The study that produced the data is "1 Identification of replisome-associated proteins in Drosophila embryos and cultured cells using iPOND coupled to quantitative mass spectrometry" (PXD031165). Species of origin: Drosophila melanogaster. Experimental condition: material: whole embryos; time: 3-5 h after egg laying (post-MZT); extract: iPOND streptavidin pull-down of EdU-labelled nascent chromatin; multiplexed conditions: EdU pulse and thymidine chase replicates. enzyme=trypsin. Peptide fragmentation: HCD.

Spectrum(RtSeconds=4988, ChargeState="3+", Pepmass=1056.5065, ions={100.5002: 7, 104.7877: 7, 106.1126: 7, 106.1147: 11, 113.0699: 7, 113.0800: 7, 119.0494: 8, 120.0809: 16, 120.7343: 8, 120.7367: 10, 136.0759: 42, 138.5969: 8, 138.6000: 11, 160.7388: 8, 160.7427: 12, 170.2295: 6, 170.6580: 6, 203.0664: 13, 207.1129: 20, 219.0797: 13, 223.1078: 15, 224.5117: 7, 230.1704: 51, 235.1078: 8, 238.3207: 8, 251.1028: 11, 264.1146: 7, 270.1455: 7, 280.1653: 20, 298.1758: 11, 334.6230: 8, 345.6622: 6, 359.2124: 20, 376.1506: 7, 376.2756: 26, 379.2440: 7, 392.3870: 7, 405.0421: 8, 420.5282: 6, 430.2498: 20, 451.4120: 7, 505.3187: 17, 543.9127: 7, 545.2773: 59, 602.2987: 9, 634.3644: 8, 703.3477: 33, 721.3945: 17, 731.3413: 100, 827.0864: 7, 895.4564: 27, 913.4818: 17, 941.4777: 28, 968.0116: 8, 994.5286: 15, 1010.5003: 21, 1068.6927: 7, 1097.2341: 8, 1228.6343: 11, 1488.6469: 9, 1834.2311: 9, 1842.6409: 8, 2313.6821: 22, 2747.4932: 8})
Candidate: [TMT6plex]-EADGEPLSMGSSYADSLSFVSSSEEK[TMT6plex], secure
PTMs: a TMT 6/10/11-plex tag on the N-terminus and a TMT 6/10/11-plex tag on K26
Chemical formula: C129[13C]8H213N29[15N]2O52S
Precursor error: +2.2 ppm
Cleavages seen: 13 of 25
Protein: DNA replication licensing factor Mcm3 (Mcm3, Q9XYU1)
Location: 507-532
Neutral mass: 3166.498 Da
Interpreted peaks: [(120.0809, "F immonium"), (136.0759, "Y immonium"), (203.0664, "int DS"), (207.1129, "int YA-CO"), (219.0797, "int SM"), (223.1078, "int SY-CO"), (230.1704, "tag ion"), (235.1078, "int YA"), (251.1028, "int SY"), (280.1653, "int PLS-H2O"), (298.1758, "int PLS"), (359.2124, "b1+"), (376.2756, "y1+"), (430.2498, "b2+"), (505.3187, "y2+"), (545.2773, "b3+"), (602.2987, "b4+"), (634.3644, "y3+"), (703.3477, "a5+"), (721.3945, "y4+"), (731.3413, "b5+"), (895.4564, "y6+"), (913.4818, "a7+"), (941.4777, "b7+"), (994.5286, "y7+"), (1010.5003, "b8-H2O+"), (1228.6343, "y9+")]